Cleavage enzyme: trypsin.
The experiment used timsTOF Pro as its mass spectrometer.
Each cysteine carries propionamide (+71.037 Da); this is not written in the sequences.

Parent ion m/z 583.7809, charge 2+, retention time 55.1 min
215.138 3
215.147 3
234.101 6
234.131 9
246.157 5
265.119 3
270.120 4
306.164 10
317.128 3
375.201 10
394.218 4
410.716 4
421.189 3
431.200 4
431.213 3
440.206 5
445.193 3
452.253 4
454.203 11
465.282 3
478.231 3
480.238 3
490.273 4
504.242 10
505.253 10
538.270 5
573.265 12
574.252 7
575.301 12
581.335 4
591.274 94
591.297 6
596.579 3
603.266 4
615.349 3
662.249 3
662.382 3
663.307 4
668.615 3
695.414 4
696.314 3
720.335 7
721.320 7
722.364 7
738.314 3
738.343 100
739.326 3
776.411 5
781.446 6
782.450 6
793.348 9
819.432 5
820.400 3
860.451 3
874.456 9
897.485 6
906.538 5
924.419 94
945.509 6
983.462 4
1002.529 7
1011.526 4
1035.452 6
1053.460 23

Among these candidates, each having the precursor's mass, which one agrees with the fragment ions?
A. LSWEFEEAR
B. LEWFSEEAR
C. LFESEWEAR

Answer: B
How many b and y ions match? 5 for A, 8 for B and 3 for C.

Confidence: 0.99
Peak labels: 215.138 = a2+ | 246.157 = y2+ | 375.201 = y3+ | 421.189 = internal WFS | 454.203 = y7-NH3++ | 504.242 = y4+ | 573.265 = y5-H2O+ | 574.252 = y5-NH3+ | 591.274 = y5+ | 663.307 = b5+ | 720.335 = y6-H2O+ | 721.320 = y6-NH3+ | 738.343 = y6+ | 924.419 = y7+ | 1035.452 = y8-H2O+ | 1053.460 = y8+